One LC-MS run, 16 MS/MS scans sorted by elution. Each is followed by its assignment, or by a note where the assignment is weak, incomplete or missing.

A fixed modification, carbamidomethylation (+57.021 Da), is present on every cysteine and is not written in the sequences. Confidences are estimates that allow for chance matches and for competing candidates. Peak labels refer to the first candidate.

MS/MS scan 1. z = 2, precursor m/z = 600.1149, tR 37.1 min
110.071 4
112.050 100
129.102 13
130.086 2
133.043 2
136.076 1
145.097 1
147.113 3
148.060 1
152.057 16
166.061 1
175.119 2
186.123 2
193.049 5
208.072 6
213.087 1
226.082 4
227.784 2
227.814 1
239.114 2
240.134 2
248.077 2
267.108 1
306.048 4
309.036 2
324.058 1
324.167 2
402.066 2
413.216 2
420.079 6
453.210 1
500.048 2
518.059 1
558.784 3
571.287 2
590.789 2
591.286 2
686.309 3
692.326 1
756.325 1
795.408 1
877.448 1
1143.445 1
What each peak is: nothing assigned
Peptide call: unidentified

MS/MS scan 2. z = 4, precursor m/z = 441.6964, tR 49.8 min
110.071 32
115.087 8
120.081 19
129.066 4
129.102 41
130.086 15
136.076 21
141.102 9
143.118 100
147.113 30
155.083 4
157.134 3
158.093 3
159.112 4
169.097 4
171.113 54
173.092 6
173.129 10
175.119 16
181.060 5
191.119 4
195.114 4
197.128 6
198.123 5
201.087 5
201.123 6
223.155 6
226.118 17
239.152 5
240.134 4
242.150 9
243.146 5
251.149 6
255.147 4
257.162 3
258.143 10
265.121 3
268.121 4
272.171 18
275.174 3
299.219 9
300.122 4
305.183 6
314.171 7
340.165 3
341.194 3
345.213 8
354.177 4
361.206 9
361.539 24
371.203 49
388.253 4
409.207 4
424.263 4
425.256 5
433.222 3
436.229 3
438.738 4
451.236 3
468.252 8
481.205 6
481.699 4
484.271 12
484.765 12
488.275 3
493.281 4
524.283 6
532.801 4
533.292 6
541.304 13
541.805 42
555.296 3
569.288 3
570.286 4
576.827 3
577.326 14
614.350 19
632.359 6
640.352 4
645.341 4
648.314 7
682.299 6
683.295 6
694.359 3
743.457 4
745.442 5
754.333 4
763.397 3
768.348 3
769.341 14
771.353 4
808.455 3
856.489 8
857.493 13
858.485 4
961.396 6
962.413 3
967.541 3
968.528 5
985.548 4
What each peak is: nothing assigned
Peptide call: none found

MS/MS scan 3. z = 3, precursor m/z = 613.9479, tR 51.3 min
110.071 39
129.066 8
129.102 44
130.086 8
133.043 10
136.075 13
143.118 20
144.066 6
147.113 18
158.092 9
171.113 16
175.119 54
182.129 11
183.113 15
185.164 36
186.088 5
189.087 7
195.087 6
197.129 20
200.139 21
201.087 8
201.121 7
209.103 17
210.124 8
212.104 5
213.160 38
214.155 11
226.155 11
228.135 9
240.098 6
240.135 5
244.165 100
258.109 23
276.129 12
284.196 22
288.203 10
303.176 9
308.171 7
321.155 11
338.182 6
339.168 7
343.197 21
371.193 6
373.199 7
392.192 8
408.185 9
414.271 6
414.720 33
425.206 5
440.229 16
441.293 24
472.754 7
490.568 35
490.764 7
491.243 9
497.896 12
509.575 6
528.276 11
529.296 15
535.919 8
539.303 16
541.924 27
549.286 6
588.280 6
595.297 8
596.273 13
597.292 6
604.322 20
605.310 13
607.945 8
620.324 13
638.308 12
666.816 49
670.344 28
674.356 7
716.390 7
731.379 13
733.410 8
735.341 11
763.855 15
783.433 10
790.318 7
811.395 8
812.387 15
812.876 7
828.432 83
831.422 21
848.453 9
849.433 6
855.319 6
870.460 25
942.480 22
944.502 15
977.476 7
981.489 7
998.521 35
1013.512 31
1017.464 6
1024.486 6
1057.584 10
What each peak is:
  175.119 y1
  373.199 y6++
  638.308 y11++
  666.816 y12++
  735.341 y13++
  763.855 y14++
  509.575 y14+++
  812.387 y15++
  541.924 y15+++
  158.092 y1-NH3
  189.087 a2
  607.945 precursor-H2O+++
  110.071 Imm-H
Peptide call: DTPGHGSGWAETPRTDR (confidence 90%)
Explained intensity: 17% | Cleavages seen: 7 of 16
Likely interfering peptide: AVLIDKDQTPK/2 at m/z 614.35, with y1 147.113, b2 171.113, y2 244.165, b3 284.196, y6 716.390, y7 831.422, y8 944.502, y9 1057.584

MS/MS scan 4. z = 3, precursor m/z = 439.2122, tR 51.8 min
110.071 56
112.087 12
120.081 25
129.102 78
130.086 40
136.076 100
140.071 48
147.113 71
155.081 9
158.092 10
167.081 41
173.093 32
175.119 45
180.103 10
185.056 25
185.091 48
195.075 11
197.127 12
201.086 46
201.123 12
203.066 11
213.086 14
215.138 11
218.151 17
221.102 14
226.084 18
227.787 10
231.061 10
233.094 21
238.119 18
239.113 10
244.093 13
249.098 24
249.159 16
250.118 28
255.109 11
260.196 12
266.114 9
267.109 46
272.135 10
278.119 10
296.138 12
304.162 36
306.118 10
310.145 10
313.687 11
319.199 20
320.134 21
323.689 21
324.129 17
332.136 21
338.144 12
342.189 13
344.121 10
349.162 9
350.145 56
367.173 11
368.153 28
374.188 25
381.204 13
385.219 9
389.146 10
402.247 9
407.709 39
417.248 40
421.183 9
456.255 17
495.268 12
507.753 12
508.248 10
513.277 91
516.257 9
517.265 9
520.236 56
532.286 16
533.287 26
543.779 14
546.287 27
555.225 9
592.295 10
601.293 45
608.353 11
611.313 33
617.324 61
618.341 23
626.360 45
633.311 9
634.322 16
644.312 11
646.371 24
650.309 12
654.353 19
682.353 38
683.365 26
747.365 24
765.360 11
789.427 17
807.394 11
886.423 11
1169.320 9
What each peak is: nothing assigned
Peptide call: no reliable match

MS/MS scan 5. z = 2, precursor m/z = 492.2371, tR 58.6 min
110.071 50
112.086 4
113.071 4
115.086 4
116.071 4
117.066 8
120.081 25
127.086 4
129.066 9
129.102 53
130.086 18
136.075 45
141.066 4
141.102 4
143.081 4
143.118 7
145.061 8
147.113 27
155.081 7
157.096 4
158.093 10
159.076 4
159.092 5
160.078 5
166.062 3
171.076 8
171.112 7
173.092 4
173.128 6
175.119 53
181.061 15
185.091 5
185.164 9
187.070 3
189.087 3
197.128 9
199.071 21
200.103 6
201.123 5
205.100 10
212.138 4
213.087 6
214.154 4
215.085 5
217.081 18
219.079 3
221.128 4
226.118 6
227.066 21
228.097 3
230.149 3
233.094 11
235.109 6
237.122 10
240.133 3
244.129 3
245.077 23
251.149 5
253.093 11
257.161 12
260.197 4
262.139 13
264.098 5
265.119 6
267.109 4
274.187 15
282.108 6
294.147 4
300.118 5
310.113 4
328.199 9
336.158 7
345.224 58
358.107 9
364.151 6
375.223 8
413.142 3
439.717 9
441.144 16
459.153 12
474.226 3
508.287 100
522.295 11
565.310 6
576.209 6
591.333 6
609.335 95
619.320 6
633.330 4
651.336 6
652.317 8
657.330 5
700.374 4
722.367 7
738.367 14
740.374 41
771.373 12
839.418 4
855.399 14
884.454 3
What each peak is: nothing assigned
Peptide call: no confident match
Part of the spectrum fits: EDMTYAVR/2 at m/z 492.73, with y1 175.119, b2 245.077, y2 274.187, y3 345.224, y4 508.287, y5 609.335, y6 740.374, y7 855.399

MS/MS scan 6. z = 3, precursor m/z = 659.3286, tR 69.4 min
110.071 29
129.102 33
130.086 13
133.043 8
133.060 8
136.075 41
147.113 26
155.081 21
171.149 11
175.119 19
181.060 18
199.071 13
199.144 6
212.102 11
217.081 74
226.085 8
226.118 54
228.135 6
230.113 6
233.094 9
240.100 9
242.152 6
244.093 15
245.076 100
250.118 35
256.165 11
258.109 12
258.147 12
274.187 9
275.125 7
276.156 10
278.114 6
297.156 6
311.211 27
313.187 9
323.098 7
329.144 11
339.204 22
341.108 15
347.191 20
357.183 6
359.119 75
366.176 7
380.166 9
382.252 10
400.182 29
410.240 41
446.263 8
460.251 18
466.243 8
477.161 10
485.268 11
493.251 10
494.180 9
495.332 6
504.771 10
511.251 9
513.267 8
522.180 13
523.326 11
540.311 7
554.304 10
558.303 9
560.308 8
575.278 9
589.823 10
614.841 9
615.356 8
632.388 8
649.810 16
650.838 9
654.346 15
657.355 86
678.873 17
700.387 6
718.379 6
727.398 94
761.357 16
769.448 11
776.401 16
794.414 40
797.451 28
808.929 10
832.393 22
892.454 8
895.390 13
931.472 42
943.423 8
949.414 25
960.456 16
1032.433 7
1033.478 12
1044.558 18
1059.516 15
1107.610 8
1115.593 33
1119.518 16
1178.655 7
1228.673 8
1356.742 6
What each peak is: nothing assigned
Peptide call: unknown

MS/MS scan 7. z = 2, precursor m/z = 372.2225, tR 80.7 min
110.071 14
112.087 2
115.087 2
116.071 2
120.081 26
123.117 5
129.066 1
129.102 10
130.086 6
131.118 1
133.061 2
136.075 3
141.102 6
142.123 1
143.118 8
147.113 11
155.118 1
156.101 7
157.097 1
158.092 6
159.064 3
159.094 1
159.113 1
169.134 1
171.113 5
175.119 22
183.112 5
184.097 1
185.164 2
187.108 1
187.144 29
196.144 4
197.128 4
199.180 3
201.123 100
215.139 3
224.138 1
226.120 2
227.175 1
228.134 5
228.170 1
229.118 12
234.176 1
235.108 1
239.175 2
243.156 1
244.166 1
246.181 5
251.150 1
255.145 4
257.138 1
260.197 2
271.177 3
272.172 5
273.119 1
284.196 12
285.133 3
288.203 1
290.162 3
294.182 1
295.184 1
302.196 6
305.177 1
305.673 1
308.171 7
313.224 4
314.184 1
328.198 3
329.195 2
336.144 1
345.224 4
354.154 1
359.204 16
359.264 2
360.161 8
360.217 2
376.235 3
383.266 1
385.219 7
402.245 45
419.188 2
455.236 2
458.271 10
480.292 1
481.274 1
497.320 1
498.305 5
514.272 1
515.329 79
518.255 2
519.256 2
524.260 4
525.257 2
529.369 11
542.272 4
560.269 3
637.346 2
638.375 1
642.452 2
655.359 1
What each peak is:
  175.119 y1
  288.203 y2
  345.224 y3
  402.245 y4
  515.329 y5
  229.118 b2
  158.092 y1-NH3
  271.177 y2-NH3
  328.198 y3-NH3
  385.219 y4-NH3
  498.305 y5-NH3
  201.123 a2
  143.118 LG-CO internal
  171.113 LG internal
  199.180 IL-CO internal
  227.175 IL internal
  228.134 LGG internal
  284.196 ILG internal
  112.087 Imm-R-NH3
  159.094 y1-NH3 isotope
Peptide call: DILGGIR (confidence 75%) or DILGGLR (confidence 10%) or anything else (confidence 15%)

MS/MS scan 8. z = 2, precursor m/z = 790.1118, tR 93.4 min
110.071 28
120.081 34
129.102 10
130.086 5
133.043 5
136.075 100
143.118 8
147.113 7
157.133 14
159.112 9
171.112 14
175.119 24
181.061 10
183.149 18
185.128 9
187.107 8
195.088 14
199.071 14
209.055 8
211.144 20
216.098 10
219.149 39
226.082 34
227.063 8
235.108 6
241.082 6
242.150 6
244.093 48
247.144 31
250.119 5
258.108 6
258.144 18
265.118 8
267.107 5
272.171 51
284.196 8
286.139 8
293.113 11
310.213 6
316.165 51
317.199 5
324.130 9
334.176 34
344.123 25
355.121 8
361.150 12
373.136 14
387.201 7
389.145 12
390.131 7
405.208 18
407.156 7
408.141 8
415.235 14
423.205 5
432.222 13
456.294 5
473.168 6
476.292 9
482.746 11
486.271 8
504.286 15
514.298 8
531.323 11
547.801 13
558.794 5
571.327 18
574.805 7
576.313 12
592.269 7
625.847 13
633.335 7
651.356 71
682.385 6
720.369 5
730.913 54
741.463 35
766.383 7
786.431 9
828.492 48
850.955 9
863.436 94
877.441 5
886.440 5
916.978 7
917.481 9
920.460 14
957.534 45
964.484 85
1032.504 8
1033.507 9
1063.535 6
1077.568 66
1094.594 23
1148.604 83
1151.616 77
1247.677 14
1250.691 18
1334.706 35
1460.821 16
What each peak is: nothing assigned
Peptide call: no reliable match
Part of the spectrum fits: VFSVAITPDHLEPR/2 at m/z 790.92, with y1 175.119, b2 247.144, y2 272.171, b3 334.176, y4 514.298, y5 651.356, y6 766.383, y7 863.436, y8 964.484, y9 1077.568, y10 1148.604, y11 1247.677, y12 1334.706

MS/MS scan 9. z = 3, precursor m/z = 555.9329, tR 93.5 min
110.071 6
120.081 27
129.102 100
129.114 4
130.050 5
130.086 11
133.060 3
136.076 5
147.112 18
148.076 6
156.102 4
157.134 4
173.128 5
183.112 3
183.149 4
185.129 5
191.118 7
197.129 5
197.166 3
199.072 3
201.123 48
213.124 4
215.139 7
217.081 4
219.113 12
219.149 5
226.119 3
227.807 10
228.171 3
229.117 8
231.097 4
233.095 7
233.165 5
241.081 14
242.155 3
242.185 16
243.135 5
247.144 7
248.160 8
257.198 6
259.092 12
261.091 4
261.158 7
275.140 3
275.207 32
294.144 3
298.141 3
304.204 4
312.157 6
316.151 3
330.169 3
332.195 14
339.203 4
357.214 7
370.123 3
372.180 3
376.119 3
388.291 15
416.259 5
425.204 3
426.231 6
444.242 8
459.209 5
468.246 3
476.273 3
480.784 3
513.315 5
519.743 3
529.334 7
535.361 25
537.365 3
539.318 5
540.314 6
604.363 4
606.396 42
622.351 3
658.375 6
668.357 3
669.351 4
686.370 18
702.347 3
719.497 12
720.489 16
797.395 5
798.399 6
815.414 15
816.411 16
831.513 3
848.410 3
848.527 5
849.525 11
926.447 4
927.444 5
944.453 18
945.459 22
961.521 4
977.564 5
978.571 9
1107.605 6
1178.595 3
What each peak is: nothing assigned
Peptide call: no reliable match

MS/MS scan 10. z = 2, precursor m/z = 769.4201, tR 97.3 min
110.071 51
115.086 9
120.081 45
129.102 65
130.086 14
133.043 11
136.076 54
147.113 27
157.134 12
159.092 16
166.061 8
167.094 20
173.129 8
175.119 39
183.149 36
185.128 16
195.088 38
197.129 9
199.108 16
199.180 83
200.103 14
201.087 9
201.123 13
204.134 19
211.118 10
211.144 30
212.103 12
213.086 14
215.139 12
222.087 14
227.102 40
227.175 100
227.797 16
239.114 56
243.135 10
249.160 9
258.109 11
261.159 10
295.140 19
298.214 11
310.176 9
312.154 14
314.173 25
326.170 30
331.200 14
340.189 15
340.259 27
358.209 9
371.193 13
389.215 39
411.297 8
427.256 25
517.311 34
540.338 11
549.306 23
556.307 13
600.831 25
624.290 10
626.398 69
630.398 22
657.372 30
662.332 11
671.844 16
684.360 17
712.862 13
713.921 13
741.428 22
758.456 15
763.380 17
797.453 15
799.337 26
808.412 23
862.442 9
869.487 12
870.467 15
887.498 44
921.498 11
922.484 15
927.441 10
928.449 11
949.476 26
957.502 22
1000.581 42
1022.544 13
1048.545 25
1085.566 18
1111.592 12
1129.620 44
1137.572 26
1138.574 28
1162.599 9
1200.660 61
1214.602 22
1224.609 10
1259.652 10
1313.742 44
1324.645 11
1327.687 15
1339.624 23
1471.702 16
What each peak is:
  175.119 y1
  626.398 y6
  741.428 y7
  870.467 y8
  957.502 y9
  1085.566 y10
  1214.602 y11
  1327.687 y12
  211.144 b2
  183.149 a2
Peptide call: LPLEQSEDPAGLIR (confidence 90%)
Explained intensity: 13% | Cleavages seen: 8 of 13

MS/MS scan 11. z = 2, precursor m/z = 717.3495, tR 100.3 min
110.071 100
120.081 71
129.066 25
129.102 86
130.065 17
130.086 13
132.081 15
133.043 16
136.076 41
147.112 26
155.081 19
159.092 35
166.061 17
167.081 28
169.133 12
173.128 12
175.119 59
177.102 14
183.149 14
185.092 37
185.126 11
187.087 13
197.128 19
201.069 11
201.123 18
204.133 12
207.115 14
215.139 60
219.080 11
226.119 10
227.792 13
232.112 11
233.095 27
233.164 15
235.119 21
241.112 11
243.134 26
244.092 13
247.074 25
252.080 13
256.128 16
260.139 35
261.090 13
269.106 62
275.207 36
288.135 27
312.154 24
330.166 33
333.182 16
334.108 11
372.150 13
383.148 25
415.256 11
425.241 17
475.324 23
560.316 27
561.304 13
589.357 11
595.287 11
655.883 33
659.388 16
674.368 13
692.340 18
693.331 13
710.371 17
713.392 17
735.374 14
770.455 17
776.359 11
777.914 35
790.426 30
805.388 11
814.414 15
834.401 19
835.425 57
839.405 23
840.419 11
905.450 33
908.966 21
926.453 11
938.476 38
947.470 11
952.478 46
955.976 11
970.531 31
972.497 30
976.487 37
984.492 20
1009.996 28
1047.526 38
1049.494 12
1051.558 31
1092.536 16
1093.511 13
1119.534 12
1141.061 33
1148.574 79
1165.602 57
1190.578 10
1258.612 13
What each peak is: nothing assigned
Peptide call: no reliable match

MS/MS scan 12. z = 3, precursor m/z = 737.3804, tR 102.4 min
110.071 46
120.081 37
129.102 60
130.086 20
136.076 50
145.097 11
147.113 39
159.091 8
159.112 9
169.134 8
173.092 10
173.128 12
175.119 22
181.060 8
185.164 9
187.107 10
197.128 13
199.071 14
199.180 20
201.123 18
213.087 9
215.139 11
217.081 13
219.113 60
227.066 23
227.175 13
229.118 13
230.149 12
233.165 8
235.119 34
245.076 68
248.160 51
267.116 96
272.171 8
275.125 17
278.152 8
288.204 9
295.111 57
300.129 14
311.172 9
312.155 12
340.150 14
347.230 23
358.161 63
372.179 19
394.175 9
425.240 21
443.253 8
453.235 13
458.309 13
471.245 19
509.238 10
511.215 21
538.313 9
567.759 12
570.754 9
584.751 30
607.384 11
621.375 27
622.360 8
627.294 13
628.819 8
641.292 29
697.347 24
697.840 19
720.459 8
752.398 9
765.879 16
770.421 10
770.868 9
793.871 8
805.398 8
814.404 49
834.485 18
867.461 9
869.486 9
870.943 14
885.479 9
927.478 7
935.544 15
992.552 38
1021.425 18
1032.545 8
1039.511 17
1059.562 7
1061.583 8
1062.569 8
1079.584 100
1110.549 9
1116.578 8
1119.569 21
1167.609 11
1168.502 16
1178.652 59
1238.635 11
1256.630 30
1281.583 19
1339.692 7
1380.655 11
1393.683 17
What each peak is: nothing assigned
Peptide call: no peptide assigned
Part of the spectrum fits: YMVSGTNVYGILR/2 at m/z 736.88, with y1 175.119, y2 288.204, b2 295.111, y4 458.309, y5 621.375, y7 834.485, y9 992.552, y10 1079.584, y11 1178.652

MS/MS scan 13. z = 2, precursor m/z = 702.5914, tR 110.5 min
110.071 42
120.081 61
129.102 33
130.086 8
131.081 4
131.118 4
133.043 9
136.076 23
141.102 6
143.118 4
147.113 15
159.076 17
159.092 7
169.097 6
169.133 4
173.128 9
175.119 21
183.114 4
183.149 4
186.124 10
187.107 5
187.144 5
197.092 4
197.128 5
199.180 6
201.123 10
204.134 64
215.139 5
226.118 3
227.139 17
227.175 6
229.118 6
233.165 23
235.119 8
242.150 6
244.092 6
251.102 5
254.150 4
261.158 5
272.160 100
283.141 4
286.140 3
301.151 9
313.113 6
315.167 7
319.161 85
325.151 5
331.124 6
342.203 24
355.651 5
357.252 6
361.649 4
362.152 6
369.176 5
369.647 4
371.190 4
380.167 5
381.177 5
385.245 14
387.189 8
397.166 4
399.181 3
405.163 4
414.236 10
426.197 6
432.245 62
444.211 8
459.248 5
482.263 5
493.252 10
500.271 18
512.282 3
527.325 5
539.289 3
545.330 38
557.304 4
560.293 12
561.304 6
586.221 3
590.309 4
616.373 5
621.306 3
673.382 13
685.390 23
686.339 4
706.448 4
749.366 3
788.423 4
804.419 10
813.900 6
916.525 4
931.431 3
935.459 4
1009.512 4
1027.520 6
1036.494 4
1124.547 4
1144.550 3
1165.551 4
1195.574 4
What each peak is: nothing assigned
Peptide call: unknown

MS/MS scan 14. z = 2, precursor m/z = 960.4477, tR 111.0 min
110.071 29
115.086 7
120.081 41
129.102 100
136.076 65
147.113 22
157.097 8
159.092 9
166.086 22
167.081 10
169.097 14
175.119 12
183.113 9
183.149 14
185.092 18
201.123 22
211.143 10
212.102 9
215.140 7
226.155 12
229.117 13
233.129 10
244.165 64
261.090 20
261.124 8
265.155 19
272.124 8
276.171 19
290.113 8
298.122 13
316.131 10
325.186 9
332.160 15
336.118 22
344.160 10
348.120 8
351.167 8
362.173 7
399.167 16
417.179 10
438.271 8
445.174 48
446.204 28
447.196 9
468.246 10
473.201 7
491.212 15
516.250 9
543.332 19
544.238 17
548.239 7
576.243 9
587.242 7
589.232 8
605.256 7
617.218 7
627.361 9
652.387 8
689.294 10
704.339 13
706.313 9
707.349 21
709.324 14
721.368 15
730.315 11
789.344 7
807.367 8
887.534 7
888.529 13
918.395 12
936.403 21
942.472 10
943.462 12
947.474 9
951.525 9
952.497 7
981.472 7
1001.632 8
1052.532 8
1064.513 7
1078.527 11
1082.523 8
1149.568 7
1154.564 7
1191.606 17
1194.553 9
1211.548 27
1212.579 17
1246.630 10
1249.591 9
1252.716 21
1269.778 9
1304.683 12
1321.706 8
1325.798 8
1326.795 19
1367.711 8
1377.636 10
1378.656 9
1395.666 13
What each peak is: nothing assigned
Peptide call: no reliable match

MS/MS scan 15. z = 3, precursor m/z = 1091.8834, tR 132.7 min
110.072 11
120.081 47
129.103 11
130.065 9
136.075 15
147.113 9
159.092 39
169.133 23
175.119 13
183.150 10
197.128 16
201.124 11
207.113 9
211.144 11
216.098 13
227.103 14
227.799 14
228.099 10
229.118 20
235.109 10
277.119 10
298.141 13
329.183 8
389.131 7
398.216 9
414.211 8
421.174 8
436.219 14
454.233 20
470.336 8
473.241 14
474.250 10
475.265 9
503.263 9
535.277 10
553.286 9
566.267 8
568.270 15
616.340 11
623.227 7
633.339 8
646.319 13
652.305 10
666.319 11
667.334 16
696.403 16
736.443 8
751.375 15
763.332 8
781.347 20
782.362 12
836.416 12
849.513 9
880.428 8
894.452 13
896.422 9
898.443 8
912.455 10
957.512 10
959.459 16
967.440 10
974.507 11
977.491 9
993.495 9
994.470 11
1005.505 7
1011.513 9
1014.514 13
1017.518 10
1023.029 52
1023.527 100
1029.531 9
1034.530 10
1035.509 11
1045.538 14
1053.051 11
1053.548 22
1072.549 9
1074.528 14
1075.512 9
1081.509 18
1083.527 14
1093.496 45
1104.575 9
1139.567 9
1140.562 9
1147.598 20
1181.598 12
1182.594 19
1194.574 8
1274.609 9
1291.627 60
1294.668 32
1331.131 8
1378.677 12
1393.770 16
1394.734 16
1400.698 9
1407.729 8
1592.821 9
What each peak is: nothing assigned
Peptide call: unknown

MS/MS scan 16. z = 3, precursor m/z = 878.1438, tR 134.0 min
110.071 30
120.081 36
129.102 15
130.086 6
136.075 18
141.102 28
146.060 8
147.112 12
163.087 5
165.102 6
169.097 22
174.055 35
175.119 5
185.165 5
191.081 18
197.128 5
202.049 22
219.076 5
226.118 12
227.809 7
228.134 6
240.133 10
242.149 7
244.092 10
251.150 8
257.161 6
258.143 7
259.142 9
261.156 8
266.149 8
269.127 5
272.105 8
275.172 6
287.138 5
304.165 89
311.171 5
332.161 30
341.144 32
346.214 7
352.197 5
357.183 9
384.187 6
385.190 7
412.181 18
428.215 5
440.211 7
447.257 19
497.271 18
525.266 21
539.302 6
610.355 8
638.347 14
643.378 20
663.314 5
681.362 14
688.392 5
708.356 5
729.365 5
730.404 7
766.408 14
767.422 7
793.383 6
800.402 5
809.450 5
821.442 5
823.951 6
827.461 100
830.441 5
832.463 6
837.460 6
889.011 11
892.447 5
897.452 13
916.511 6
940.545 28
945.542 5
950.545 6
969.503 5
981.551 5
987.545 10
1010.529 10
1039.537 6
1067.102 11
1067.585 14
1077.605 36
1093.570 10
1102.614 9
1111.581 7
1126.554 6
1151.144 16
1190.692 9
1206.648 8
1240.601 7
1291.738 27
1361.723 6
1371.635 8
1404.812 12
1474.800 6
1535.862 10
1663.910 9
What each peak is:
  147.112 y1
  261.156 y2
  1151.144 b20++
  129.102 y1-H2O
  130.086 y1-NH3
  110.071 Imm-H
Peptide call: AEIINHLADLLTDQREEILLANK (confidence 30%) or SQATGELADLIQQLSEKFGKNLNK (confidence 5%) or anything else (confidence 65%)

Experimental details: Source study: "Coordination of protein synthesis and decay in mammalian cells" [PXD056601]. This one is from Mus musculus. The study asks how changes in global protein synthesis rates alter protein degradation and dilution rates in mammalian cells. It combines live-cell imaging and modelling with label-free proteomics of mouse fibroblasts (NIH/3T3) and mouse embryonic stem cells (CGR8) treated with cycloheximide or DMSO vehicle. Cleaved with trypsin. Fragmentation was carried out by HCD, with Orbitrap Exploris 480 as the instrument.